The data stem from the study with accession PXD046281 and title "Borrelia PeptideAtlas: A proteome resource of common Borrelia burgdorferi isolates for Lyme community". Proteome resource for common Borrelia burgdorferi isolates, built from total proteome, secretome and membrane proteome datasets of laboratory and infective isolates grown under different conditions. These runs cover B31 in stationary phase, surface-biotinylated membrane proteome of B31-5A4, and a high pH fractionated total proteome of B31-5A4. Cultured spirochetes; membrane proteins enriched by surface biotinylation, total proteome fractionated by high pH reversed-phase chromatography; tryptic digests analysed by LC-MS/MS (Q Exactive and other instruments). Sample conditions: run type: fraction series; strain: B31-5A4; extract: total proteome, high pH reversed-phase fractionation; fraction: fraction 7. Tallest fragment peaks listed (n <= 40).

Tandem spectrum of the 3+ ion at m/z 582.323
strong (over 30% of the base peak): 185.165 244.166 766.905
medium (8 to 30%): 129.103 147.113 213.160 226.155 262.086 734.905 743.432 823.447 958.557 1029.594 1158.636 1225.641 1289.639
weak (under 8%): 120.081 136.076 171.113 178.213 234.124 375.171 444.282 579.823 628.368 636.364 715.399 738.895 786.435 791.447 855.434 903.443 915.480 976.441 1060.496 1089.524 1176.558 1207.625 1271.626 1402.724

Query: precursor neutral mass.
The value is 1743.947 Da, the product of (m/z − 1.00728) and 3.

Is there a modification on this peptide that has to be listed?
Yes, specifically oxidation on M5.

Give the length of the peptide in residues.
The peptide is 17 residues long.

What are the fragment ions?
y1 147.11; y2 244.17; y4 444.28; y7 743.43; y9 958.56; y10 1029.59; y11 1158.64; y11++ 579.82; y12++ 636.36; y15++ 766.91; y16++ 823.45; b2 213.16; y1-H2O 129.10; y2-H2O 226.16; y15-CH4SO++ 734.91; y16-CH4SO++ 791.45; a2 185.17; int LG 171.11; int GGM[Oxidation] 262.09; int LGGM[Oxidation] 375.17

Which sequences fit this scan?
VLGGM[Oxidation]IEASKGEISIPK - near certain

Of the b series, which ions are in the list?
b2.

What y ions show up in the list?
y1, y2, y4, y7, y9, y10, y11, y12, y15 and y16.

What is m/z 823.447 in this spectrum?
The m/z 823.447 peak is y16++, meaning the last 16 residues (LGGMIEASKGEISIPK), charge 2+.